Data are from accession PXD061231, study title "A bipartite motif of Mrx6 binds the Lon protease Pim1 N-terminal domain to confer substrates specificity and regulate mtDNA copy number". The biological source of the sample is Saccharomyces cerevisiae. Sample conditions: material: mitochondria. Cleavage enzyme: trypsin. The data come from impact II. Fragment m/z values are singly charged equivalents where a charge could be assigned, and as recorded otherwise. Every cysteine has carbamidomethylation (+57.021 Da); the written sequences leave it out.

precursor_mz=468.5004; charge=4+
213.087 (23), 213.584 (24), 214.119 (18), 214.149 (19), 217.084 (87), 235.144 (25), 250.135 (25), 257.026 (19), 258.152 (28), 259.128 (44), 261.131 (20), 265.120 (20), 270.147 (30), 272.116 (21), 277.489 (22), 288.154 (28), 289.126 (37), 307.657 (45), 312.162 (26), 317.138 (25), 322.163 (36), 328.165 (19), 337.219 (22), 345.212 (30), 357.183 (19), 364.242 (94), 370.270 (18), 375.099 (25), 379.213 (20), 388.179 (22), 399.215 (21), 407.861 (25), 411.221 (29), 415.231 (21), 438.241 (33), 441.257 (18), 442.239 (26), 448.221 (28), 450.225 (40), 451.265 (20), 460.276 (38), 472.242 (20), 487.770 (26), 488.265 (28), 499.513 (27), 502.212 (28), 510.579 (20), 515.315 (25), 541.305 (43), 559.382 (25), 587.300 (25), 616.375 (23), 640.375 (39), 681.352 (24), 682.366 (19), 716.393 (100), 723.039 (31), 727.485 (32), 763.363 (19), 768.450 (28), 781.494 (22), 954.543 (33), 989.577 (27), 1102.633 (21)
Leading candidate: RLDGVVQVAAVNCDLNK, good
Formula: C78H135N25O26S; Theoretical neutral mass: 1869.9731 Da; Explained intensity: 8%; Backbone bonds with an ion: 4 of 16; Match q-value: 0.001; Protein match: Protein disulfide-isomerase MPD1 (MPD1, Q12404); Species: Saccharomyces cerevisiae; Observed mass: 1869.972 Da; Residues whose order the peaks leave open: R1-G4, V8-K17
Ions assigned:
541.305 → b5
640.375 → b6
768.450 → b7
442.239 → b4
472.242 → y4-NH3